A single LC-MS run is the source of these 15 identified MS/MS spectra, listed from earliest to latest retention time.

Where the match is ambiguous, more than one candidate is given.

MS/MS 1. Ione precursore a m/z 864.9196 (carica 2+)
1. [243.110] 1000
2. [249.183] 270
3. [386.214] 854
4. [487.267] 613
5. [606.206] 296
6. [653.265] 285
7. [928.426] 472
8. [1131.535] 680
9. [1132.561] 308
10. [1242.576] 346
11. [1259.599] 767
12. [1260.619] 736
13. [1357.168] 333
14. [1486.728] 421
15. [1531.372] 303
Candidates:
1. NQNIQSNEQSVTPNR (confidence 90%)
Molecular formula: C68H113N25O28
Cleavages seen: 6 of 14
Peak labels:
* 243.110 = b2
* 386.214 = y3
* 487.267 = y4
* 928.426 = b8
* 1131.535 = y10
* 1242.576 = b11
* 1259.599 = y11
* 1486.728 = y13

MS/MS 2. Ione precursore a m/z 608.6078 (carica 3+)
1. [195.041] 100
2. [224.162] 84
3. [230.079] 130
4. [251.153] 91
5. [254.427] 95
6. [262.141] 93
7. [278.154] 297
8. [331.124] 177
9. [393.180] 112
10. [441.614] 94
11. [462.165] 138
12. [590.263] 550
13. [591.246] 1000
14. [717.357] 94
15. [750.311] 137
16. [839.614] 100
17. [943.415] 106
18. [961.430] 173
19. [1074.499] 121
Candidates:
1. NDDNKYIEDNNNIDK (confidence 90%)
Molecular formula: C74H114N22O32
Cleavages seen: 5 of 14
Peak labels:
* 230.079 = b2
* 262.141 = y2
* 717.357 = y6
* 750.311 = b6
* 943.415 = y8-H2O
* 961.430 = y8

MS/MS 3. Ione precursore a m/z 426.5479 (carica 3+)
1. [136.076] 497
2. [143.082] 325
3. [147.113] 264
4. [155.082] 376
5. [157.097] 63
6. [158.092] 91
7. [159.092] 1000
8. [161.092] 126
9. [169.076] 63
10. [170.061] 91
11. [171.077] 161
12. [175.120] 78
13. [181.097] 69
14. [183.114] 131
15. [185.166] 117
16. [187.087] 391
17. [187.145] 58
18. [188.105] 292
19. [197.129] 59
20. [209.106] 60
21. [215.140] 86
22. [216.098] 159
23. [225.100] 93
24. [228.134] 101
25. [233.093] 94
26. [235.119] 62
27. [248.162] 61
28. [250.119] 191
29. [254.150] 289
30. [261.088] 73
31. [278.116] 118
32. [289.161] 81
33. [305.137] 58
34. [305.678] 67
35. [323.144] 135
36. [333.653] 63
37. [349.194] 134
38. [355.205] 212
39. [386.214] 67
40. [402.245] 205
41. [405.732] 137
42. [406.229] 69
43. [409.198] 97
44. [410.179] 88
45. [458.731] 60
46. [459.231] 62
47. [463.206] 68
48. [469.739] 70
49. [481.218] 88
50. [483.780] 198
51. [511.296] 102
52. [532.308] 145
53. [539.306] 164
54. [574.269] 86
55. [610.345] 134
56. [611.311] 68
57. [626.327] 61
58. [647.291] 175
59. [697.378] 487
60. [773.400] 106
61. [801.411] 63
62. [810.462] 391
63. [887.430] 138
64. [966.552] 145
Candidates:
1. LNYNFDHVQK (confidence 90%)
Molecular formula: C58H84N16O17
Cleavages seen: 6 of 9
Peak labels:
* 136.076 = immonium Y
* 147.113 = y1
* 228.134 = b2
* 511.296 = y4
* 574.269 = y9-NH3^2+
* 626.327 = y5
* 773.400 = y6
* 887.430 = y7

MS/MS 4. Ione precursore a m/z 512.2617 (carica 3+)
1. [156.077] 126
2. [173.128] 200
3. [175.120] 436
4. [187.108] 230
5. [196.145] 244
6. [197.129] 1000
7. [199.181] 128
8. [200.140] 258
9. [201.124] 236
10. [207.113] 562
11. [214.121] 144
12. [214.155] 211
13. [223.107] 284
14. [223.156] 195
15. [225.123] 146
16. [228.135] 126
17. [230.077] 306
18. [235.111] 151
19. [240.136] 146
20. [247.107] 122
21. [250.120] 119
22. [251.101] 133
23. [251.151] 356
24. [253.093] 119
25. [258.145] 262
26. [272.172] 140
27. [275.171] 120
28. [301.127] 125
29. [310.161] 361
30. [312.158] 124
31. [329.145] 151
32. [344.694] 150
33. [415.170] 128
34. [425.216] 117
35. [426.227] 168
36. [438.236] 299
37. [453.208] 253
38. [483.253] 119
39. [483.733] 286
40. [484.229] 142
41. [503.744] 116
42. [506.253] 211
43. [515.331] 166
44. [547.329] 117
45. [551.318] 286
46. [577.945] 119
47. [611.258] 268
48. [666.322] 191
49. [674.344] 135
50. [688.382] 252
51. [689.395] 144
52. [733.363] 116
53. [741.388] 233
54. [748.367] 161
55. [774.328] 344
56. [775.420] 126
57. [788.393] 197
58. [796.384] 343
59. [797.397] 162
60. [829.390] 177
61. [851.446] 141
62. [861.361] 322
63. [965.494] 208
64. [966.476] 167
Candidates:
1. QLNDVNYHIYQK (confidence 99%)
Molecular formula: C69H103N19O21
Cleavages seen: 6 of 11
Peak labels:
* 214.155 = a2
* 225.123 = b2-NH3
* 258.145 = y2-NH3
* 275.171 = y2
* 329.145 = internal NDV
* 344.694 = y5^2+
* 426.227 = y6^2+
* 438.236 = y3
* 453.208 = b4-H2O
* 483.253 = y7^2+
* 483.733 = b8-H2O^2+
* 484.229 = b8-NH3^2+
* 506.253 = prec-H2O^3+
* 551.318 = y4
* 666.322 = b6-H2O
* 688.382 = y5
* 829.390 = b7-H2O
* 851.446 = y6
* 965.494 = y7

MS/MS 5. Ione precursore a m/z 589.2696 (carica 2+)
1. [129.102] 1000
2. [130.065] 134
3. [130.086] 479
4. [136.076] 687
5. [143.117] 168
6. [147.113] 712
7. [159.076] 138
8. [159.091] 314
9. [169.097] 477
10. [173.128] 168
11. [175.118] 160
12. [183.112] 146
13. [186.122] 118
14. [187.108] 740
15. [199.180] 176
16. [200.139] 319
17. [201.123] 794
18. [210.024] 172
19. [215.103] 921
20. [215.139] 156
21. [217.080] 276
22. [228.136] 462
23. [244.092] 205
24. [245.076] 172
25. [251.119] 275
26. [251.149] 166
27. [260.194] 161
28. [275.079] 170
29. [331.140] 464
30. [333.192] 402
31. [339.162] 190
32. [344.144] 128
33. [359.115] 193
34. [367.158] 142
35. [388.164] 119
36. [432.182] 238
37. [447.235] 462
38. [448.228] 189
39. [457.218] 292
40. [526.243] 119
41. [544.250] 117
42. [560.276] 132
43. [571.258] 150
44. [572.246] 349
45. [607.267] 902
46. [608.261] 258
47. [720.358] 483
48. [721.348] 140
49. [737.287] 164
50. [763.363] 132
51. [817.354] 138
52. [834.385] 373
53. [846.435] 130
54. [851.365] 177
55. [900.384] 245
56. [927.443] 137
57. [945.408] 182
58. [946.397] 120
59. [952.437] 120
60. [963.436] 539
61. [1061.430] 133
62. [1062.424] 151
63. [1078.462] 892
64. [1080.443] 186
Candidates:
1. VDENLC[Carbamidomethyl]NWK (confidence 99%)
Molecular formula: C50H76N14O17S
Cleavages seen: 7 of 8
Peak labels:
* 129.102 = y1-H2O
* 130.086 = y1-NH3
* 147.113 = y1
* 159.091 = immonium W
* 187.108 = a2
* 200.139 = internal NL-CO
* 215.103 = b2
* 217.080 = internal DE-CO
* 228.136 = internal NL
* 244.092 = internal EN
* 245.076 = internal DE
* 275.079 = internal C[Carbamidomethyl]N
* 333.192 = y2
* 344.144 = b3
* 388.164 = internal NLC[Carbamidomethyl]
* 447.235 = y3
* 607.267 = y4
* 834.385 = y6
* 963.436 = y7
* 1061.430 = y8-NH3
* 1078.462 = y8

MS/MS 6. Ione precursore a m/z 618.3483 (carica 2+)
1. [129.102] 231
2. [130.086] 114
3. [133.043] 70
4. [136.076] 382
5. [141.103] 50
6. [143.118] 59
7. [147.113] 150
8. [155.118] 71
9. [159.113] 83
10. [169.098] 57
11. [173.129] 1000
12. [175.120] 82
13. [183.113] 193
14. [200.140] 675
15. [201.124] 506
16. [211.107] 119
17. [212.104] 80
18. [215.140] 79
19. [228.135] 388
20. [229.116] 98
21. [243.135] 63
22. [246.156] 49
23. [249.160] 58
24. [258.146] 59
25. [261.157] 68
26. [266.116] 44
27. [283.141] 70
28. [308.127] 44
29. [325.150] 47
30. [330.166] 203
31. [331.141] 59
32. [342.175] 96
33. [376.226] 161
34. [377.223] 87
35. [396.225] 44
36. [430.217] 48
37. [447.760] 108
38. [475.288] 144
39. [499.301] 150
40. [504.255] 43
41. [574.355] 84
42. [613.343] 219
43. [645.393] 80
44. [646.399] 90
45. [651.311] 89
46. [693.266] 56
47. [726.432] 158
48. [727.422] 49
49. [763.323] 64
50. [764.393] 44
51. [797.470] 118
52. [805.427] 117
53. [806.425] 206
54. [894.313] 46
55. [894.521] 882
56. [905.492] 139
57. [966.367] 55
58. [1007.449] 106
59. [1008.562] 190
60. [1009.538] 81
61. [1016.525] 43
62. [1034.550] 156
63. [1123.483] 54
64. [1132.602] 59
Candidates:
1. NLNPAINPNIR (confidence 99%)
Molecular formula: C53H90N18O16
Cleavages seen: 7 of 10
Peak labels:
* 175.120 = y1
* 200.140 = a2
* 211.107 = b2-NH3
* 228.135 = b2
* 283.141 = internal NPA
* 325.150 = b3-NH3
* 342.175 = b3
* 396.225 = internal LNPA
* 447.760 = y8^2+
* 499.301 = y4
* 613.343 = y5
* 726.432 = y6
* 797.470 = y7
* 894.521 = y8
* 1008.562 = y9

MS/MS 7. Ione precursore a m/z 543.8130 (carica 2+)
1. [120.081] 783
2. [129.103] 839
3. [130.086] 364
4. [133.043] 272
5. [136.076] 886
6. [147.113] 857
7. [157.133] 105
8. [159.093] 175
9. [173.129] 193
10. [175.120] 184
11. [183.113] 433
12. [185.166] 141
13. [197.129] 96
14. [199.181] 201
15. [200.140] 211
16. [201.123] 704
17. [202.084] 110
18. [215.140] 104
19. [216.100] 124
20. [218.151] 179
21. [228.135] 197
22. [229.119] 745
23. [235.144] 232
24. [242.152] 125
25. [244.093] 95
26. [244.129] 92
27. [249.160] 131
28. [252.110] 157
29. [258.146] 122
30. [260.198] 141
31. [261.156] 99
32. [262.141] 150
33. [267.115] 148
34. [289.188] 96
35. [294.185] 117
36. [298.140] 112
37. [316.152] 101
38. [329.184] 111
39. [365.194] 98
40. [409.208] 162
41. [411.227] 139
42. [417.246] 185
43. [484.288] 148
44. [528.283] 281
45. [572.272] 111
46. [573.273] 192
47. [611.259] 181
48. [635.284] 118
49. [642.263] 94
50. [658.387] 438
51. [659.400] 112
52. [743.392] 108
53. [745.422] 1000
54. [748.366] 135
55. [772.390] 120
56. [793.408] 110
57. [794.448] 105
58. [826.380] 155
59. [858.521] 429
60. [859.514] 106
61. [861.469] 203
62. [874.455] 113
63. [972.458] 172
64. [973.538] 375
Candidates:
1. LDLSIQQAAK (confidence 99%)
Molecular formula: C47H83N13O16
Cleavages seen: 8 of 9
Peak labels:
* 129.103 = y1-H2O
* 130.086 = y1-NH3
* 147.113 = y1
* 200.140 = y2-H2O
* 201.123 = a2
* 218.151 = y2
* 229.119 = b2
* 289.188 = y3
* 298.140 = internal DLS-H2O
* 316.152 = internal DLS
* 329.184 = internal SIQ
* 411.227 = b4-H2O
* 417.246 = y4
* 528.283 = y5-NH3
* 658.387 = y6
* 745.422 = y7
* 973.538 = y9

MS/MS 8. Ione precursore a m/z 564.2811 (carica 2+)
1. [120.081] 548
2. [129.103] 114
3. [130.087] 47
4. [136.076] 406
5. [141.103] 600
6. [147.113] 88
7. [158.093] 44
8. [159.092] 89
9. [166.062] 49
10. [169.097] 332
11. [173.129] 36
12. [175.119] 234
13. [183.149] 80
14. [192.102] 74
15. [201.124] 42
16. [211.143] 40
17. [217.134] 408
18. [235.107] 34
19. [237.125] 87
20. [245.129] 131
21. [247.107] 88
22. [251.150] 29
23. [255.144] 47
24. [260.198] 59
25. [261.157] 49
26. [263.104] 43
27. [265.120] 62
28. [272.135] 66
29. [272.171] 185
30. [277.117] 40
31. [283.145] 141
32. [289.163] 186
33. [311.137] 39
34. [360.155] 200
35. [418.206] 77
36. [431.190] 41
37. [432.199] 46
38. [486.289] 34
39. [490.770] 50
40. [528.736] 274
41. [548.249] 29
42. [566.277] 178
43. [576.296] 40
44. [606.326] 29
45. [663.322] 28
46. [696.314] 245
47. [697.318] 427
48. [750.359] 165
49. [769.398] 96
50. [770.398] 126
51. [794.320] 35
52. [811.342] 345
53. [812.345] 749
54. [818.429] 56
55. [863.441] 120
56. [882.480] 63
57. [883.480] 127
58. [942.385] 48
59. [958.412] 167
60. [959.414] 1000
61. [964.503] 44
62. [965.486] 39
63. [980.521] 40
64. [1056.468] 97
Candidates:
1. YTLWYEPR (confidence 99%)
Molecular formula: C55H74N12O14
Cleavages seen: 5 of 7
Peak labels:
* 136.076 = immonium Y
* 158.093 = y1-NH3
* 159.092 = immonium W
* 175.119 = y1
* 237.125 = a2
* 247.107 = b2-H2O
* 255.144 = y2-NH3
* 265.120 = b2
* 272.171 = y2
* 750.359 = y5
* 863.441 = y6
* 964.503 = y7
Probably co-isolated: APFDMFENR (2+), giving b2 169.097, y2 289.163, y3 418.206, b4 431.190, y5 696.314, y6 811.342, y7 958.412

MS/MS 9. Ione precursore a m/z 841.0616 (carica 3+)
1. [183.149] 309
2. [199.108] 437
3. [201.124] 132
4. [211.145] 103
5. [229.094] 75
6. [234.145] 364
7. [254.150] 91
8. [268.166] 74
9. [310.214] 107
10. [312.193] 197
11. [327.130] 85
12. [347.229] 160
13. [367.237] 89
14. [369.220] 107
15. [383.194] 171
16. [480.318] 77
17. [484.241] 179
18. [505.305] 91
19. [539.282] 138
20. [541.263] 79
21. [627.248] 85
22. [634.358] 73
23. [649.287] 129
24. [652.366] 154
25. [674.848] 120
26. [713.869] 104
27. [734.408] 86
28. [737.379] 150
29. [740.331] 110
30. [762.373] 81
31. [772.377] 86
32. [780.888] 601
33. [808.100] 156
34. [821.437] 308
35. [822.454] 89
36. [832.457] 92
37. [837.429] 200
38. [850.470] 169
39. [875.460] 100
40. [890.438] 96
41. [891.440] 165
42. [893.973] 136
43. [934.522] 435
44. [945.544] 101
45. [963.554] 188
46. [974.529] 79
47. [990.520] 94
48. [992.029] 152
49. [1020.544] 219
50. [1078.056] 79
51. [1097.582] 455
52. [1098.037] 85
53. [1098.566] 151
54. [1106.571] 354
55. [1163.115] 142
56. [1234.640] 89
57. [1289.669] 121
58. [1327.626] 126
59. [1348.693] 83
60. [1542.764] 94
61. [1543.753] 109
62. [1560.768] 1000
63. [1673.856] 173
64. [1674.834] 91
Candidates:
1. SIEESFYNYNHYVLLGSENSR (confidence 90%)
Molecular formula: C112H161N29O38
Cleavages seen: 5 of 20
Peak labels:
* 201.124 = b2
* 649.287 = y6
* 762.373 = y7
* 875.460 = y8
* 974.529 = y9

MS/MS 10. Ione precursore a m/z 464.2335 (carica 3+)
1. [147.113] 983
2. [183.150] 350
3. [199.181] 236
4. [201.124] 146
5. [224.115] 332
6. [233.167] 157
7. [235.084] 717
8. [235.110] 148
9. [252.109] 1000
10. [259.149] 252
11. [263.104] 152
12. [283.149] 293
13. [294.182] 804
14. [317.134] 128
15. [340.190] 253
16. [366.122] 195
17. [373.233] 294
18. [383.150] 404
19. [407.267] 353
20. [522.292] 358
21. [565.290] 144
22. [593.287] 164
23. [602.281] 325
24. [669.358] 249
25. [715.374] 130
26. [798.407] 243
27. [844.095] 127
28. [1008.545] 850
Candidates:
1. MNHPLEFDLFK (confidence 99%)
Molecular formula: C65H95N15O17S
Cleavages seen: 7 of 10
Peak labels:
* 147.113 = y1
* 224.115 = internal NH-CO
* 235.110 = internal FD-CO
* 252.109 = internal NH
* 263.104 = internal FD
* 294.182 = y2
* 340.190 = internal PLE
* 366.122 = b3-NH3
* 383.150 = b3
* 407.267 = y3
* 522.292 = y4
* 565.290 = a5
* 593.287 = b5
* 602.281 = internal PLEFD
* 669.358 = y5
* 798.407 = y6
* 1008.545 = y8

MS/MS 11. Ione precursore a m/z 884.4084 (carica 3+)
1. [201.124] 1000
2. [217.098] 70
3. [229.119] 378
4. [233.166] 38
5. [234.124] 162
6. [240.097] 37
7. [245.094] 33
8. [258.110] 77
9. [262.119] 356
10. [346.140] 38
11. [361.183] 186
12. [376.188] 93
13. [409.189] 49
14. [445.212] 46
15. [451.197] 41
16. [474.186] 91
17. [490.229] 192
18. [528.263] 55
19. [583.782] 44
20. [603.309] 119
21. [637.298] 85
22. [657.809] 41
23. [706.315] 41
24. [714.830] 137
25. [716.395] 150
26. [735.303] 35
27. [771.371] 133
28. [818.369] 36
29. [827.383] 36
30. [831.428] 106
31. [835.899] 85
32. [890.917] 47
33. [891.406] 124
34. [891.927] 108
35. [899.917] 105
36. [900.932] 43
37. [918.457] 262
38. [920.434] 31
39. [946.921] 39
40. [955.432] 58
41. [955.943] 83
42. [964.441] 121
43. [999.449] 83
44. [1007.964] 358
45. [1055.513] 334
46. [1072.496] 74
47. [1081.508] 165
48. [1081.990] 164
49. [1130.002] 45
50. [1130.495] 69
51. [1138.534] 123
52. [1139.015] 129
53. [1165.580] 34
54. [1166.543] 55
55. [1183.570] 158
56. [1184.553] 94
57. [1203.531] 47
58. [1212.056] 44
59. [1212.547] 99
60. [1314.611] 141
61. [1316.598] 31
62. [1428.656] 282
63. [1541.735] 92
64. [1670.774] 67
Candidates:
1. DIFNFSEQEINMQHSDILEGER (confidence 99%)
Molecular formula: C113H171N31O41S
Cleavages seen: 18 of 21
Peak labels:
* 201.124 = a2
* 229.119 = b2
* 234.124 = internal FN-CO
* 240.097 = internal EQ-H2O
* 258.110 = internal EQ
* 262.119 = internal FN
* 361.183 = y3
* 376.188 = b3
* 409.189 = internal FNF
* 474.186 = internal SEQE
* 490.229 = b4
* 528.263 = y9^2+
* 583.782 = y10-NH3^2+
* 603.309 = y5
* 637.298 = b5
* 657.809 = y11^2+
* 706.315 = b6-H2O
* 714.830 = y12^2+
* 716.395 = y6
* 771.371 = y13^2+
* 827.383 = y14-NH3^2+
* 831.428 = y7
* 835.899 = y14^2+
* 890.917 = y15-H2O^2+
* 891.406 = y15-NH3^2+
* 899.917 = y15^2+
* 918.457 = y8
* 955.432 = y16-H2O^2+
* 955.943 = y16-NH3^2+
* 964.441 = y16^2+
* 999.449 = y17-NH3^2+
* 1007.964 = y17^2+
* 1055.513 = y9
* 1072.496 = b18-H2O^2+
* 1081.508 = b18^2+
* 1130.002 = y19-NH3^2+
* 1130.495 = y19-NH3^2+ M+1
* 1138.534 = y19^2+
* 1165.580 = y10-H2O
* 1166.543 = y10-NH3
* 1183.570 = y10
* 1203.531 = y20-NH3^2+
* 1212.056 = y20^2+
* 1212.547 = y20^2+ M+1
* 1314.611 = y11
* 1428.656 = y12
* 1541.735 = y13
* 1670.774 = y14

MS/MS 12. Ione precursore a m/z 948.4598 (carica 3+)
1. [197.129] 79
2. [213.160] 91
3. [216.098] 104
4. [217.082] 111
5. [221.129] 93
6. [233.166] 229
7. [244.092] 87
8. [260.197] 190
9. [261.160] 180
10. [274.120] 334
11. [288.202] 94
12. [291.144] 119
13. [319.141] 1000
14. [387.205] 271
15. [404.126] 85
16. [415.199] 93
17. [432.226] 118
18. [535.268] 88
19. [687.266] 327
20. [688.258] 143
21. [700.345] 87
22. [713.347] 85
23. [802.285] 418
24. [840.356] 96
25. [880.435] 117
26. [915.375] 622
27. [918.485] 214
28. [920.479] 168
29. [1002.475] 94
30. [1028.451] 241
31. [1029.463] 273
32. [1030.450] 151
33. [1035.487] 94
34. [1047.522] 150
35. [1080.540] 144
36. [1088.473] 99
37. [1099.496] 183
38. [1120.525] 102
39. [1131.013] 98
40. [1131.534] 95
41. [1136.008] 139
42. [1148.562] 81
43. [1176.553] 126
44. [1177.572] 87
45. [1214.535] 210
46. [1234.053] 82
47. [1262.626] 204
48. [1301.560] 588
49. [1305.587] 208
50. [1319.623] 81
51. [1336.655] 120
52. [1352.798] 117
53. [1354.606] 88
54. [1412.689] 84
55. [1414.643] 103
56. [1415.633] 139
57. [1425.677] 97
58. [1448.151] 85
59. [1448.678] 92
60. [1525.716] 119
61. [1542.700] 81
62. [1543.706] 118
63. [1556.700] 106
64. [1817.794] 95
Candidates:
1. SQYAHLTFSLNYLEEEGDMQNIIK (confidence 90%)
Molecular formula: C126H191N31O42S
Cleavages seen: 11 of 23
Peak labels:
* 216.098 = b2
* 260.197 = y2
* 700.345 = b6
* 713.347 = b12^2+
* 918.485 = y8
* 1035.487 = b9
* 1047.522 = y9
* 1120.525 = y19-NH3^2+
* 1131.534 = b10-NH3
* 1148.562 = b10
* 1176.553 = y10
* 1262.626 = b11
* 1305.587 = y11
* 1425.677 = b12

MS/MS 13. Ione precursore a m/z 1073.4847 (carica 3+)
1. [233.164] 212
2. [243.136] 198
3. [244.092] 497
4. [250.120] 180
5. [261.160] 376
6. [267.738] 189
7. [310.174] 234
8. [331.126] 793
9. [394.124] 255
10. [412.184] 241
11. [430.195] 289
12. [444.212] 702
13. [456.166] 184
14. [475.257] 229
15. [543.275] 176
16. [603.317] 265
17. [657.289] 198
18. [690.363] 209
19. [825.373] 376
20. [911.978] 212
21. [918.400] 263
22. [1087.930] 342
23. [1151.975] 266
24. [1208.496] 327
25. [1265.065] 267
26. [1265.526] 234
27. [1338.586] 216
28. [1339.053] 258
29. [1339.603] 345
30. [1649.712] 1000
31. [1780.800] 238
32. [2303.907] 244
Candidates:
1. ISQDVFIIEYDDMPFEDKDNFEMSYK (confidence 90%)
Molecular formula: C145H208N30O49S2
Cleavages seen: 9 of 25
Peak labels:
* 233.164 = internal FI-CO
* 244.092 = internal QD
* 261.160 = internal FI
* 310.174 = y2
* 331.126 = internal SQD
* 394.124 = internal YDD
* 430.195 = internal SQDV
* 444.212 = b4
* 475.257 = internal DVFI
* 543.275 = b5
* 657.289 = y5
* 825.373 = y13^2+
* 918.400 = y7
* 1151.975 = y18^2+
* 1208.496 = y19^2+
* 1265.065 = y20^2+
* 1338.586 = y21^2+
* 1649.712 = y13

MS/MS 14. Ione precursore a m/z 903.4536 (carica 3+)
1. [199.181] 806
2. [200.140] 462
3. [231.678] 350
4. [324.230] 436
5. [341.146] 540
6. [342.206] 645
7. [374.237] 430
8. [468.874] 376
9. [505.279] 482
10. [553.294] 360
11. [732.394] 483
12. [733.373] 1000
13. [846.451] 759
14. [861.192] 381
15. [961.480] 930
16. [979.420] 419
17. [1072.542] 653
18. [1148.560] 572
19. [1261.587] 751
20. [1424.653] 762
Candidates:
1. LIDIYNPENIVYGGWDINNMNLK (confidence 90%)
Molecular formula: C123H186N30O37S
Cleavages seen: 10 of 22
Peak labels:
* 199.181 = a2
* 341.146 = internal NPE
* 342.206 = b3
* 374.237 = y3
* 505.279 = y4
* 732.394 = b6
* 733.373 = y6
* 846.451 = y7
* 961.480 = y8
* 1072.542 = b9
* 1261.587 = y11
* 1424.653 = y12

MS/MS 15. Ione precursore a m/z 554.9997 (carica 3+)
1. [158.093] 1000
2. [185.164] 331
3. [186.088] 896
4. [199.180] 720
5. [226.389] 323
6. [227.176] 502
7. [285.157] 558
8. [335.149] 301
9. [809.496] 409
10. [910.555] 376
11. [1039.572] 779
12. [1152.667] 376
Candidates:
1. NAVLILETALHLVEK (confidence 90%)
Molecular formula: C76H131N19O22
Cleavages seen: 4 of 14
Peak labels:
* 158.093 = a2
* 186.088 = b2
* 199.180 = internal LI-CO
* 227.176 = internal LI
* 285.157 = b3
* 809.496 = y7
* 1152.667 = y10

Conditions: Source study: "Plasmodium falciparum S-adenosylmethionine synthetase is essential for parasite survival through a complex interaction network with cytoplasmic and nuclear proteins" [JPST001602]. Conditions of this sample: organism: Plasmodium falciparum; strain: NF54; extract: streptavidin pull-down of biotinylated proteins; method: nanoLC-MS/MS Orbitrap Exploris 480 DDA positive mode. The proteins underwent trypsin digestion. Fragmentation by HCD.